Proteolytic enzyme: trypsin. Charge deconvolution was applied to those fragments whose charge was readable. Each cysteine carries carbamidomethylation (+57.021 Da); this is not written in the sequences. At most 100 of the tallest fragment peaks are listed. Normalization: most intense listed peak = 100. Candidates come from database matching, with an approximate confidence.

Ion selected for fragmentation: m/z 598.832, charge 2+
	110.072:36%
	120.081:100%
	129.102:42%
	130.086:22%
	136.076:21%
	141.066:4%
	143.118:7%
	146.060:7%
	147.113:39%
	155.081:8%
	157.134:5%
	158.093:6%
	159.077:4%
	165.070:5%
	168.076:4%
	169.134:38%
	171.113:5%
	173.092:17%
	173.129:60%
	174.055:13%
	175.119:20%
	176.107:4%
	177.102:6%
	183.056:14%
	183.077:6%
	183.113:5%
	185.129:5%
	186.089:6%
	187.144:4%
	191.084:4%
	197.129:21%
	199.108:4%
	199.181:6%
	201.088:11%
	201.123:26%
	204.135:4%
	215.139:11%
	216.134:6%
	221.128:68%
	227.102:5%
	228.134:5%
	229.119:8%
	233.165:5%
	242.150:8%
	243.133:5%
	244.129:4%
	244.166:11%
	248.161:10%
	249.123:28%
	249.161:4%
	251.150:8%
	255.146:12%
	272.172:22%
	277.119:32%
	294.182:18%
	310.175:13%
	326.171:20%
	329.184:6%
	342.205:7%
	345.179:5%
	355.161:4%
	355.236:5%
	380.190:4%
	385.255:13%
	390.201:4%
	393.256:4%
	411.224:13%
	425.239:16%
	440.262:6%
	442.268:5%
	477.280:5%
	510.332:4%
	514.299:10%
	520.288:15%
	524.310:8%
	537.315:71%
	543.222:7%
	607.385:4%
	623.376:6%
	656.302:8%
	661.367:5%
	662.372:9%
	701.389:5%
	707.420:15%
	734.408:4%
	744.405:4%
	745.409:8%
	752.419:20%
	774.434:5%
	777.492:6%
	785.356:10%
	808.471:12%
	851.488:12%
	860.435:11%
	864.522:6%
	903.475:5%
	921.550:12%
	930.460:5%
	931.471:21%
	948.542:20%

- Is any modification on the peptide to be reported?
  No, nothing to report.

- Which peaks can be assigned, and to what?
  120.08: F immonium; 129.10: y1-H2O; 130.09: y1-NH3; 136.08: Y immonium; 147.11: y1; 221.13: a2; 248.16: y2; 249.12: b2; 326.17: internal PVE; 342.21: internal EVL; 411.22: y3; 425.24: internal PVEV; 524.31: y4; 623.38: y5; 701.39: internal PVEVLY; 734.41: y6-H2O; 752.42: y6; 851.49: y7; 948.54: y8

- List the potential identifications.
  {"TFPVEVLYTK": "very high"}

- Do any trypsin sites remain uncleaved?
  None present.